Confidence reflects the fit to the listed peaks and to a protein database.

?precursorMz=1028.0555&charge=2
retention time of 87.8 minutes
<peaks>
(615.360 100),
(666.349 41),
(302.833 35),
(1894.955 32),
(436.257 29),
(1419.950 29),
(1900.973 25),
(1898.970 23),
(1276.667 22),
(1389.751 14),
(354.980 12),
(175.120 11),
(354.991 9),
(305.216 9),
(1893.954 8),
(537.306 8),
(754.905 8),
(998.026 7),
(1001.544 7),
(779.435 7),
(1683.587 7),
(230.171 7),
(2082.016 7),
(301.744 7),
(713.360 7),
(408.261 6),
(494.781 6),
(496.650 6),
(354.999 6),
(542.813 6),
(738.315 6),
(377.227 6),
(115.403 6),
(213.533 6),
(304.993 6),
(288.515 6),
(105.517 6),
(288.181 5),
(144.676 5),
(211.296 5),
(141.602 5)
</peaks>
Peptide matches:
#1 (tmtpro)-MTELFQSLADLNNVR - 99%
PTMs: a TMTpro tag on the N-terminus; Theoretical neutral mass: 2054.0791 Da; Species: Mus musculus; Precursor neutral mass: 2054.096 Da
Fragment assignments: [(615.360, "y5"), (666.349, "b3"), (436.257, "b1"), (1276.667, "y11"), (1389.751, "y12"), (175.120, "y1"), (305.216, "cleaved tag"), (537.306, "b2"), (1001.544, "y9"), (779.435, "b4"), (713.360, "y6-17"), (408.261, "a1")]

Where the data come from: The sample comes from Mus musculus. Sample conditions: run type: fraction series; material: white adipose tissue; fraction: basic pH reverse phase fraction 12. Digested with trypsin. Spectra were recorded on Q Exactive HF using HCD fragmentation.